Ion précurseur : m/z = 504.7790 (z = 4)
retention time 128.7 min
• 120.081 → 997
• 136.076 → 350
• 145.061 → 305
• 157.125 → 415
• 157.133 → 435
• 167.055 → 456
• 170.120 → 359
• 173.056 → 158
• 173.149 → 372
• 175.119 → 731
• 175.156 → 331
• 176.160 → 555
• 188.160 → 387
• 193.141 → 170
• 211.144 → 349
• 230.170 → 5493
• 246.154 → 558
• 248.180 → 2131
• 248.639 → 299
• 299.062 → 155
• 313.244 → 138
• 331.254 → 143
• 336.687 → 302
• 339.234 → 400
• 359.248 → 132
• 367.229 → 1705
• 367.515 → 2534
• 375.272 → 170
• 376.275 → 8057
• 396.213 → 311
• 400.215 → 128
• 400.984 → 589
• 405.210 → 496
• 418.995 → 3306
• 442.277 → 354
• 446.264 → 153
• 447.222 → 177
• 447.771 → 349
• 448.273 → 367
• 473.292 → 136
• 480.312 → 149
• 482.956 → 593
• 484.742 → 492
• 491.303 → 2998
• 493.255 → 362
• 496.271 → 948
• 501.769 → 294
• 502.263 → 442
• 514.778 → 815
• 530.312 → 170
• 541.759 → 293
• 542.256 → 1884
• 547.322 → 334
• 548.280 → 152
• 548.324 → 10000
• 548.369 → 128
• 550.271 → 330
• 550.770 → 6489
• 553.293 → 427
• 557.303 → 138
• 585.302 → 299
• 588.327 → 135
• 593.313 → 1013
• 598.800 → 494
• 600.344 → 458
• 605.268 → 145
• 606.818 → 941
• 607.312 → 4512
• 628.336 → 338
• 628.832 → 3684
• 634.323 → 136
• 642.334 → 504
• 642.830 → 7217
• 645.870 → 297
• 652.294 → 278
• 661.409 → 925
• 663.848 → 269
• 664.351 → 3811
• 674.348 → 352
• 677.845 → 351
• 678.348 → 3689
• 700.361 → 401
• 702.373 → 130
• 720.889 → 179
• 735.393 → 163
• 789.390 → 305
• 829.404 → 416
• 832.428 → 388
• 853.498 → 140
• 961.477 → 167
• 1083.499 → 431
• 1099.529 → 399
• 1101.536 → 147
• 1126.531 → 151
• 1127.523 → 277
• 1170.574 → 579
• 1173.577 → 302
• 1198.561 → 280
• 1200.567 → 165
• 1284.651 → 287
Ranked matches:
1. [TMT6plex]-HEGFERDLAALGDK[TMT6plex] [99%]
Mods: a TMT 6/10/11-plex tag on the N-terminus and a TMT 6/10/11-plex tag on K14 | Calculated monoisotopic mass: 2015.0842 Da | Intensity explained: 65% | Bonds covered: 13 of 13 | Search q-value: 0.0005 | Protein match: Spectrin alpha chain, non-erythrocytic 1 (SPTAN1, Q13813) | Protein positions: 1275-1288 | Organism: Homo sapiens | Measured neutral mass: 2015.087 Da | Order not fixed by the main ion series: none
Explained peaks:
mz,ion
120.081,Imm-F
145.061,int GD-CO
173.056,int GD
230.170,cleaved tag
246.154,y2++
248.639,b2++
339.234,a1
359.248,y1-NH3
367.229,b1
367.515,b7+++
376.275,y1
405.210,b8+++
473.292,y2-H2O
484.742,b6-NH3++
491.303,y2
493.255,b6++
496.271,b2
530.312,y3-H2O
541.759,b7-H2O++
542.256,b7-NH3++
548.324,y3
550.770,b7++
553.293,b3
598.800,b8-NH3++
607.312,b8++
642.830,b9++
661.409,y4
678.348,b10++
700.361,b4
829.404,b5
1083.499,b7-NH3
1284.651,b9

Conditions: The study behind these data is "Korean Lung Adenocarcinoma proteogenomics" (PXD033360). The sample is from Homo sapiens. Recorded for this sample: material: lung tissue; clinical group: never-smoker lung adenocarcinoma without EGFR or ALK alteration; extract: tryptic peptides, high-pH reversed-phase fraction, global proteome; fraction: 7. The proteins underwent trypsin digestion. Precursors were fragmented using HCD; instrument: Q Exactive.